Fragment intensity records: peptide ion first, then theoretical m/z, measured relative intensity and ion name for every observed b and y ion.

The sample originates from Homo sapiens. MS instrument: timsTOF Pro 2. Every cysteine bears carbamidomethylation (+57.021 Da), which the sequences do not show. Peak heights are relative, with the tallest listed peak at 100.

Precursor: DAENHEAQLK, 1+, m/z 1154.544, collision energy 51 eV
588.335 64 y5+
696.258 63 b6+
767.295 40 b7+
839.437 41 y7+
895.354 100 b8+
968.480 14 y8+
1008.438 79 b9+

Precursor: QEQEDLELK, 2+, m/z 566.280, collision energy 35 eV
258.108 100 b2+
260.197 11 y2+
386.167 26 b3+
389.239 67 y3+
617.350 57 y5+
746.393 53 y6+
874.452 22 y7+

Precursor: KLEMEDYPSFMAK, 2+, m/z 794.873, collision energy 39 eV
349.190 68 y3+
371.229 100 b3+
502.269 90 b4+
631.312 99 b5+
680.344 93 y6+
746.339 94 b6+
843.407 93 y7+
909.402 47 b7+
1087.476 78 y9+
1093.487 81 b9+
1218.517 12 y10+
1240.555 65 b10+
1347.560 60 y11+
1442.633 56 b12+
1460.644 99 y12+

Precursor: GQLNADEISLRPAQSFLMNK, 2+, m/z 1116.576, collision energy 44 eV
392.196 99 y3+
484.251 100 b5+
599.278 41 b6+
728.321 30 b7+
739.381 13 y6+
841.405 68 b8+
1035.529 13 y9+

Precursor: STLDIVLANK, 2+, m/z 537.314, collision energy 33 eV
261.156 31 y2+
332.193 39 y3+
417.198 62 b4+
445.277 45 y4+
544.345 35 y5+
629.350 49 b6+
657.429 43 y6+
772.456 100 y7+
885.540 86 y8+

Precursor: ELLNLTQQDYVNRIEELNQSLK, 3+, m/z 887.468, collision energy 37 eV
243.134 41 b2+
356.218 43 b3+
583.345 20 b5+
589.330 30 y5+
672.367 39 y11++
721.902 57 y12++
924.976 4 y15++
940.510 26 b8+
989.005 30 y16++
1039.529 100 y17++
1055.537 11 b9+
1153.093 5 y19++

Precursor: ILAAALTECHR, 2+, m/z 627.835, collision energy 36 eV
298.213 33 b3+
369.250 51 b4+
440.287 26 b5+
553.371 33 b6+
601.251 5 y4+
702.299 100 y5+
815.383 14 y6+
886.420 48 y7+
957.457 53 y8+
1028.494 58 y9+
1141.578 32 y10+

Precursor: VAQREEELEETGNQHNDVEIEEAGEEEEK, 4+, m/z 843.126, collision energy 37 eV
357.182 43 b6++
478.246 36 b8++
534.241 22 y4+
542.767 45 b9++
607.288 35 b10++
663.283 23 y5+
720.305 100 y6+
791.342 42 y7+
842.400 24 b7+
875.903 45 b15++
920.384 50 y8+
932.925 47 b16++
955.484 32 b8+
990.438 37 b17++
999.930 44 y17++
1028.441 38 y18++
1039.972 98 b18++
1049.427 32 y9+
1078.964 36 y19++
1104.494 41 b19++
1143.486 31 y20++
1161.036 62 b20++
1162.511 43 y10+
1208.007 41 y21++
1213.570 28 b10+
1225.557 5 b21++
1291.554 5 y11+
1485.682 5 b13+

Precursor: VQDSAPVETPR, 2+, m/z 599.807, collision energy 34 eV
228.134 100 b2+
272.172 89 y2+
373.219 92 y3+
430.193 60 b4+
501.230 69 b5+
502.262 77 y4+
598.283 86 b6+
601.330 56 y5+
698.383 28 y6+
769.420 72 y7+
856.452 76 y8+
971.479 53 y9+

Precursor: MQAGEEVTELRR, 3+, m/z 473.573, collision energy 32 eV
331.220 32 y2+
387.235 100 y6++
444.304 27 y3+
451.756 42 y7++
544.788 33 y9++
573.347 39 y4+
580.307 41 y10++
644.336 47 y11++
674.394 20 y5+

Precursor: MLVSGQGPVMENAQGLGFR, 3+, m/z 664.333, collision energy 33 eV
488.254 69 b5+
549.314 83 y5+
616.312 46 b6+
659.832 89 y12++
673.334 49 b7+
677.373 42 y6+
688.343 78 y13++
748.410 100 y7+
752.372 88 y14++
869.455 31 b9+
991.496 52 y9+
1318.657 43 y12+